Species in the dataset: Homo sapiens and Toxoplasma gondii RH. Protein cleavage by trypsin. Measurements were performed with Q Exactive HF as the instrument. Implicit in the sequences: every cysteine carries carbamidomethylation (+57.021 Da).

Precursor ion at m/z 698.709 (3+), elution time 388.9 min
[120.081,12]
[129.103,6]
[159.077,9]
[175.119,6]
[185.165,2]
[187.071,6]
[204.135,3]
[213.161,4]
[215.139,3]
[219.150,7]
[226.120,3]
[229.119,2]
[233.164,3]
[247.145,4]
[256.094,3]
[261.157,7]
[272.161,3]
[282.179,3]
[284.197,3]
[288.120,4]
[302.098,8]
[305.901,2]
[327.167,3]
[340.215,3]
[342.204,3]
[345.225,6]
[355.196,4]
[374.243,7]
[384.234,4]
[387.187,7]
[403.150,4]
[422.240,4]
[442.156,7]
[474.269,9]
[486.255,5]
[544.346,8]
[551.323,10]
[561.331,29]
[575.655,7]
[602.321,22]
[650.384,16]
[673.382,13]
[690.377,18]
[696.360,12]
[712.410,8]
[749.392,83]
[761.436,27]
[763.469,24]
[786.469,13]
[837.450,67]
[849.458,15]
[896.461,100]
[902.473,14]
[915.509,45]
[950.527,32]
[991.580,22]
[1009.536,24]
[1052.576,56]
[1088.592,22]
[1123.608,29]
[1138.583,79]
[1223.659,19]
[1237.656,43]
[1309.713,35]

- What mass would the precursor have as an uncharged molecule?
  From (m/z − 1.00728) × 3 we get 2093.105 Da.

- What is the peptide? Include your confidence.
  DADTGIVLSVAHEIEGLLGGK 99%

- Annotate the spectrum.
  204.135 is y2 | 261.157 is y3 | 374.243 is y4 | 544.346 is y6 | 673.382 is y7 | 786.469 is y8 | 915.509 is y9 | 1052.576 is y10 | 1123.608 is y11 | 1309.713 is y13 | 761.436 is y15²⁺ | 187.071 is b2 | 302.098 is b3 | 403.150 is b4 | 129.103 is y1-H2O | 442.156 is b5-H2O | 159.077 is a2 | 272.161 is int. TGI | 284.197 is int. GLL | 387.187 is int. DTGI
Apparently also in the isolation window: ADTIVDVATLTGAVIVALGYK (3+, m/z 697.40): 288.120 is b3 | 551.323 is y5 | 650.384 is y6 | 763.469 is y7